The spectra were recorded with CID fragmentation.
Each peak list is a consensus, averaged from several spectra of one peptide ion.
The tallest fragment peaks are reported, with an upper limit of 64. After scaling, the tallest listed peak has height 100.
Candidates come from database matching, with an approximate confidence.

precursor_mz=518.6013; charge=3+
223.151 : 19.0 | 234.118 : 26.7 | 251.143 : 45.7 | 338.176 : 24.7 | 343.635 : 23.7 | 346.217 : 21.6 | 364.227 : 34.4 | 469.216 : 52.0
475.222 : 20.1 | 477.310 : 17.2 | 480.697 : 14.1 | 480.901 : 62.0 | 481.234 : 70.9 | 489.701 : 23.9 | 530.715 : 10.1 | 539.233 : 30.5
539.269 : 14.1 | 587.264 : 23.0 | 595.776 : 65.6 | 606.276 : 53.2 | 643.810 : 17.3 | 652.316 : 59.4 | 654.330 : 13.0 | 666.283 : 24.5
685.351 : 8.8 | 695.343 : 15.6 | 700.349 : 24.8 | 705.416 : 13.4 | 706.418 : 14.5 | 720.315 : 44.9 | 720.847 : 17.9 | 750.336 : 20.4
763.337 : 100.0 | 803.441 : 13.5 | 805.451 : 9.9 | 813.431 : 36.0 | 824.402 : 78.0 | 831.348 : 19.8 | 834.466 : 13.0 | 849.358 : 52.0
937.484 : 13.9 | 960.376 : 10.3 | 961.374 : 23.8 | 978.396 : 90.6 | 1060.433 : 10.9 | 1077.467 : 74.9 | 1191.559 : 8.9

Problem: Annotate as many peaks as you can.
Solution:
ion	m/z
y2	338.176
y3	469.216
y4	606.276
y5	720.315
y6	849.358
y7	978.396
y7(2+)	489.701
y8	1077.467
y8(2+)	539.233
y9(2+)	595.776
y10(2+)	652.316
y11(2+)	720.847
y11(3+)	480.901
b2	251.143
b3	364.227
b4	477.310
b6	705.416
b7	834.466
y6-H2O	831.348
y7-H2O	960.376
y7-NH3	961.374
y7-H2O(2+)	480.697
y8-NH3	1060.433
y8-NH3(2+)	530.715
y9-NH3(2+)	587.264
y10-NH3(2+)	643.810
b3-H2O	346.217
a2	223.151
y11(3+) M+1	481.234

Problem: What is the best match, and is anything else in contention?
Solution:
  LHLLVEENHMYR | secure, 99%